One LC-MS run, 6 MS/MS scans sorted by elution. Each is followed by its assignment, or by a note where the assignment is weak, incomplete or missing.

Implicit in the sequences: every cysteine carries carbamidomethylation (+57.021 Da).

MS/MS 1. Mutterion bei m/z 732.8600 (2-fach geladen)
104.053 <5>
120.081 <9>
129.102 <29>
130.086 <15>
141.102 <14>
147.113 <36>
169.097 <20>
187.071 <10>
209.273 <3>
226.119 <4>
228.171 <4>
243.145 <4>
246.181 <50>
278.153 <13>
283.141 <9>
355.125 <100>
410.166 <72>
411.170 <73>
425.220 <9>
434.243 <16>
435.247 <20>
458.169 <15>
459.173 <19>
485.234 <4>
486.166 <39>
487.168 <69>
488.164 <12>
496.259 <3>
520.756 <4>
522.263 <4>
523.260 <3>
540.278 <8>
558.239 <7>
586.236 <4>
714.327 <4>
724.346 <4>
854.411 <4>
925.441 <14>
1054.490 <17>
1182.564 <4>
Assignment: (+26)-AANKEATQEAFMK
ID confidence: 85%
Monoisotopic mass: 1463.7079 Da; Error: -1.6 ppm; Species: Homo sapiens
Peak annotations: 104.053 is M immonium | 120.081 is F immonium | 129.102 is y1-H2O | 130.086 is y1-NH3 | 141.102 is a2 | 147.113 is y1 | 169.097 is b2 | 278.153 is y2 | 283.141 is b3 | 425.220 is y3 | 485.234 is b9++ | 496.259 is y4 | 520.756 is b10++ | 522.263 is b5-H2O | 523.260 is b5-NH3 | 540.278 is b5 | 724.346 is parent-NH3++ | 854.411 is y7 | 925.441 is y8 | 1054.490 is y9

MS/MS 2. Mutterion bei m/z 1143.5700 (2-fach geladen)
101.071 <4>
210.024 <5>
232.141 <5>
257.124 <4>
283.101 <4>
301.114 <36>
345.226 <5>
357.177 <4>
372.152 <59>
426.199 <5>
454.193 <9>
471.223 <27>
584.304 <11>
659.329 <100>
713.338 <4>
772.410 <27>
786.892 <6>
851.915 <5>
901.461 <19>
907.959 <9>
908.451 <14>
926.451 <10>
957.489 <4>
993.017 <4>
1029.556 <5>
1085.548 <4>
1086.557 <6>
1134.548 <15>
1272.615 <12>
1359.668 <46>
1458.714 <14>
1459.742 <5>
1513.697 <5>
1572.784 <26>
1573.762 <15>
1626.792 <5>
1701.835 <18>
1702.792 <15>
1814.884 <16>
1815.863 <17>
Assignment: DGQAVLENVSEGGKELPGCLGR as its M+1 isotope
ID confidence: 99%
Chemical formula: C94H157N29O35S; Monoisotopic mass: 2284.1118 Da; Species: Homo sapiens
Peak annotations: 101.071 is Q immonium | 232.141 is y2 | 257.124 is internal GQA | 283.101 is b3-H2O | 301.114 is b3 | 345.226 is y3 | 357.177 is internal LEN | 372.152 is b4 | 454.193 is b5-NH3 | 471.223 is b5 | 584.304 is b6 | 659.329 is y6 | 713.338 is b7 | 772.410 is y7 | 786.892 is y15++ | 901.461 is y8 | 907.959 is y17++ | 908.451 is b9-H2O | 926.451 is b9 | 957.489 is y18++ | 993.017 is y19++ | 1029.556 is y9 | 1085.548 is y21++ | 1086.557 is y10 | 1134.548 is parent-NH3++ | 1272.615 is y12 | 1359.668 is y13 | 1458.714 is y14 | 1513.697 is b15 | 1572.784 is y15 | 1626.792 is b16 | 1701.835 is y16 | 1814.884 is y17

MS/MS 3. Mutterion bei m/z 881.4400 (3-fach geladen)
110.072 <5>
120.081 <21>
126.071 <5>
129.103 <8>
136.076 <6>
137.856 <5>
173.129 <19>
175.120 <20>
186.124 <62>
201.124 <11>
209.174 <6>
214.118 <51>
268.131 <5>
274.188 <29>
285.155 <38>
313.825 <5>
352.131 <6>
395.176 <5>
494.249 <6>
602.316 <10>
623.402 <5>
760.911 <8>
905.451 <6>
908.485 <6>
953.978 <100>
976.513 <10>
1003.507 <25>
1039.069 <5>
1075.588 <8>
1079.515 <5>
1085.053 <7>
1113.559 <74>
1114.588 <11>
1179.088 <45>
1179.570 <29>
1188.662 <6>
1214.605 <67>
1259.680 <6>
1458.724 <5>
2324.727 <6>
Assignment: NVAMGYVPCEYSRPGTMLLVEVR as its M+1 isotope
ID confidence: 90%
Chemical formula: C115H185N31O34S3; Monoisotopic mass: 2640.2862 Da; Species: Homo sapiens
Peak annotations: 136.076 is Y immonium | 175.120 is y1 | 186.124 is a2 | 214.118 is b2 | 268.131 is b3-NH3 | 274.188 is y2 | 285.155 is b3 | 352.131 is internal MGY | 760.911 is y13++ | 905.451 is y15++ | 953.978 is y16++ | 1003.507 is y17++ | 1085.053 is y18++ | 1113.559 is y19++ | 1179.088 is y20++ | 1214.605 is y21++

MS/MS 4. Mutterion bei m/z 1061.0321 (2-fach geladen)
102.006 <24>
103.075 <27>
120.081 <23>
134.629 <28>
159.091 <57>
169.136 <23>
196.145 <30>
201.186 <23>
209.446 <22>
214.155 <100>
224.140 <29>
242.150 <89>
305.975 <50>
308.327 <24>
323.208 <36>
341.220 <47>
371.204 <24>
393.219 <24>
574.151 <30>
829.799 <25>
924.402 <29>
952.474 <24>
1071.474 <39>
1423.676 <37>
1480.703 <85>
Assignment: QIVWNGPVGVFEW(ox)EAFAR
ID confidence: 35%
Peak annotations: 120.081 is F immonium | 159.091 is W immonium | 214.155 is a2 | 224.140 is b2-H2O | 242.150 is b2 | 323.208 is b3-H2O | 341.220 is b3 | 393.219 is y3 | 924.402 is y7 | 1071.474 is y8 | 1423.676 is y12 | 1480.703 is y13

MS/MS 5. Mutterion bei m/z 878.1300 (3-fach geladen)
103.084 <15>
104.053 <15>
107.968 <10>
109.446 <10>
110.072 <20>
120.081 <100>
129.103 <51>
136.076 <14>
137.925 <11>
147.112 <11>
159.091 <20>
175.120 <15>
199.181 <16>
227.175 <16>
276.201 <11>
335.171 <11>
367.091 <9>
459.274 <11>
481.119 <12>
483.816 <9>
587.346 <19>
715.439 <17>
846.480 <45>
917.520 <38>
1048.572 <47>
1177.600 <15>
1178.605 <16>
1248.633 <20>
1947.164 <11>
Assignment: LLVEHQAISFMLAEMAMKVELAR as its M+2 isotope
ID confidence: 60%
Other candidates: LLVEHQ(deam)AISFMLAEMAMKVELAR as its M+1 isotope, 25%
Species: Homo sapiens
Peak annotations under the best match: 104.053 is M immonium | 110.072 is H immonium | 120.081 is F immonium | 175.120 is y1 | 199.181 is a2 | 227.175 is b2 | 459.274 is y8++ | 587.346 is y5 | 715.439 is y6 | 846.480 is y7 | 917.520 is y8 | 1048.572 is y9 | 1177.600 is y10 | 1178.605 is y10 isotope | 1248.633 is y11

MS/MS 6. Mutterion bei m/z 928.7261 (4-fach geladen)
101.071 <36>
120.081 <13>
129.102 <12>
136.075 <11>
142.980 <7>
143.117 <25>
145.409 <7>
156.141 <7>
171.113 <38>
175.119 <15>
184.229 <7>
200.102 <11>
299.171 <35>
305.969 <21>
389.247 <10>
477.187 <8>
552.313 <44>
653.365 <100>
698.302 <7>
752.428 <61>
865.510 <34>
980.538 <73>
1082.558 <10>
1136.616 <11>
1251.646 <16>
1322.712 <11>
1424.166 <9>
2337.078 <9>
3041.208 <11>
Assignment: VAQYMADVLEDSKDKVQENLLAN(deam)GVDLVTYITR
ID confidence: 85%
Chemical formula: C162H263N41O56S; Monoisotopic mass: 3710.8713 Da; Error: +1.1 ppm; Species: Homo sapiens
Peak annotations: 101.071 is Q immonium | 136.075 is Y immonium | 143.117 is a2 | 171.113 is b2 | 175.119 is y1 | 200.102 is internal AQ | 299.171 is b3 | 389.247 is y3 | 552.313 is y4 | 653.365 is y5 | 752.428 is y6 | 865.510 is y7 | 980.538 is y8 | 1136.616 is y10 | 1251.646 is y11 | 1322.712 is y12 | 1424.166 is b26++

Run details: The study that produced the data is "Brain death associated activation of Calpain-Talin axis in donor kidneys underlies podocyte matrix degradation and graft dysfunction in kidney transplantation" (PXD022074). In terms of species, the sample is from Homo sapiens. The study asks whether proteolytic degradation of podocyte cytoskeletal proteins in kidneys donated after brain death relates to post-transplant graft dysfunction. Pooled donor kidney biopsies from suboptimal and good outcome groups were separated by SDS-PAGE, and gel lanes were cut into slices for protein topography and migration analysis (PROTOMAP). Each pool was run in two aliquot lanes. The sample: run type: fraction series; material: kidney cortex biopsy, pooled; fraction: gel slice 15. The proteins were cleaved with trypsin. The experiment used Q Exactive HF as its mass spectrometer.